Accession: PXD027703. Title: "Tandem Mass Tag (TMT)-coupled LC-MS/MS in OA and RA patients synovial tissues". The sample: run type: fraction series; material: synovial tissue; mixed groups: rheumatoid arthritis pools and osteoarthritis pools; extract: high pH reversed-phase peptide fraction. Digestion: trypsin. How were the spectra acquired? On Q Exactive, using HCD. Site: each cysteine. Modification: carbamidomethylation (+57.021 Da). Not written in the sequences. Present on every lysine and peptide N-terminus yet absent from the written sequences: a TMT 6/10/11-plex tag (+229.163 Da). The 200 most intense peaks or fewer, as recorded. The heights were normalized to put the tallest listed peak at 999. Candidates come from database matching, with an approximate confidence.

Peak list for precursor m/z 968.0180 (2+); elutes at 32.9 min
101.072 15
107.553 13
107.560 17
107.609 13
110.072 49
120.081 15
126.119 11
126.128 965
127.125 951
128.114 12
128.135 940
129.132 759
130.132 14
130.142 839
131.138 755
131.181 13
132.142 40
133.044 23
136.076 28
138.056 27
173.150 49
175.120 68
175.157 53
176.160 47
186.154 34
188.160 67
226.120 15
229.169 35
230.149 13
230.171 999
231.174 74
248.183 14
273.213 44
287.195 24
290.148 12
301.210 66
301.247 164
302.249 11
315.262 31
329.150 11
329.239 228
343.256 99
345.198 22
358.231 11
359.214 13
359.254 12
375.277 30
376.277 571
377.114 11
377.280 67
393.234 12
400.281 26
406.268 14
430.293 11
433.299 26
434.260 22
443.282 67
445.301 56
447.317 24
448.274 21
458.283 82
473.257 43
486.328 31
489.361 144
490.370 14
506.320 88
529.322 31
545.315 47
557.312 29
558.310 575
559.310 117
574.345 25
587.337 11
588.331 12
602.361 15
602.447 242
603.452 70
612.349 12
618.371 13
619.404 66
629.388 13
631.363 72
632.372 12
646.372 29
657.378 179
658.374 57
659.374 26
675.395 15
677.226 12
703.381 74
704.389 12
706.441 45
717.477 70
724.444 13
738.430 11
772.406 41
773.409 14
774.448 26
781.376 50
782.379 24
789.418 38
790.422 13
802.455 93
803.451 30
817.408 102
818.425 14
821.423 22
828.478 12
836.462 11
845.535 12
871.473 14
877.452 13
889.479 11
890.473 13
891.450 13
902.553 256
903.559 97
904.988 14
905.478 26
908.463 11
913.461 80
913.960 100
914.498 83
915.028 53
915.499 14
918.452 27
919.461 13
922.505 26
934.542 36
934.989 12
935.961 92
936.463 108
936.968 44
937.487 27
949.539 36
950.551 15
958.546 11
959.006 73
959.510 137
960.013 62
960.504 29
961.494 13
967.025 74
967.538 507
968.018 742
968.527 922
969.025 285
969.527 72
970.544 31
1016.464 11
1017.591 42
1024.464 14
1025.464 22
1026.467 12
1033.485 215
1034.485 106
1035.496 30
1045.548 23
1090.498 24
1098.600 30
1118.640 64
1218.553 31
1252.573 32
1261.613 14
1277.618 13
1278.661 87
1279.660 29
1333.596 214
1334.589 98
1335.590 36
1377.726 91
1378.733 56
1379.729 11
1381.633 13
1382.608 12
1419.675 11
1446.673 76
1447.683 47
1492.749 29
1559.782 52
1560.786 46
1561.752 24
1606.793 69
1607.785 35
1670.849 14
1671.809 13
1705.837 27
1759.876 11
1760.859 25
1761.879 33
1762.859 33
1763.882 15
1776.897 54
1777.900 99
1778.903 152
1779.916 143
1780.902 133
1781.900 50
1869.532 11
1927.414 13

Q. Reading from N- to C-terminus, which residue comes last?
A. Lysine (K).

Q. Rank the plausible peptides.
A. VNDVCTN(+0.98)GQDLIK (prob. 0.99)

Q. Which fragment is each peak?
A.
m/z 101.072: Q immonium
m/z 126.119: reporter
m/z 126.128: reporter
m/z 127.125: reporter
m/z 128.135: reporter
m/z 129.132: reporter
m/z 130.132: reporter
m/z 130.142: reporter
m/z 131.138: reporter
m/z 132.142: reporter isotope
m/z 133.044: C(cam) immonium
m/z 230.171: tag ion
m/z 231.174: tag ion isotope
m/z 301.247: a1
m/z 302.249: a1 isotope
m/z 329.239: b1
m/z 359.254: y1-NH3
m/z 376.277: y1
m/z 377.114: CTN(+0.98) internal
m/z 377.280: y1 isotope
m/z 443.282: b2
m/z 489.361: y2
m/z 558.310: b3
m/z 559.310: b3 isotope
m/z 602.447: y3
m/z 603.452: y3 isotope
m/z 629.388: a4
m/z 657.378: b4
m/z 717.477: y4
m/z 789.418: a5
m/z 790.422: a5 isotope
m/z 817.408: b5
m/z 845.535: y5
m/z 902.553: y6
m/z 903.559: y6 isotope
m/z 918.452: b6
m/z 919.461: b6 isotope
m/z 959.006: precursor-H2O 2+
m/z 959.510: precursor-NH3 2+
m/z 960.013: precursor-NH3 2+ isotope
m/z 968.018: precursor 2+
m/z 968.527: precursor 2+ isotope
m/z 969.025: precursor 2+ 2nd isotope
m/z 969.527: precursor 2+ 3rd isotope
m/z 1016.464: b7-NH3
m/z 1017.591: y7
m/z 1033.485: b7
m/z 1034.485: b7 isotope
m/z 1035.496: b7 2nd isotope
m/z 1090.498: b8
m/z 1118.640: y8
m/z 1218.553: b9
m/z 1278.661: y9
m/z 1279.660: y9 isotope
m/z 1333.596: b10
m/z 1334.589: b10 isotope
m/z 1335.590: b10 2nd isotope
m/z 1377.726: y10
m/z 1378.733: y10 isotope
m/z 1379.729: y10 2nd isotope
m/z 1446.673: b11
m/z 1447.683: b11 isotope
m/z 1492.749: y11
m/z 1559.782: b12
m/z 1560.786: b12 isotope
m/z 1606.793: y12
m/z 1607.785: y12 isotope

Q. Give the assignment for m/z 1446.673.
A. You are looking at b11 at m/z 1446.673, which corresponds to the first 11 residues (VNDVCTNGQDL), charge 1+.

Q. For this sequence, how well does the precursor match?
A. Theoretical m/z = 968.0165, thus error = +1.5 ppm.

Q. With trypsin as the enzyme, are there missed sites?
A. Zero missed sites.

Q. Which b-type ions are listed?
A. b1, b2, b3, b4, b5, b6, b7, b8, b9, b10, b11 and b12.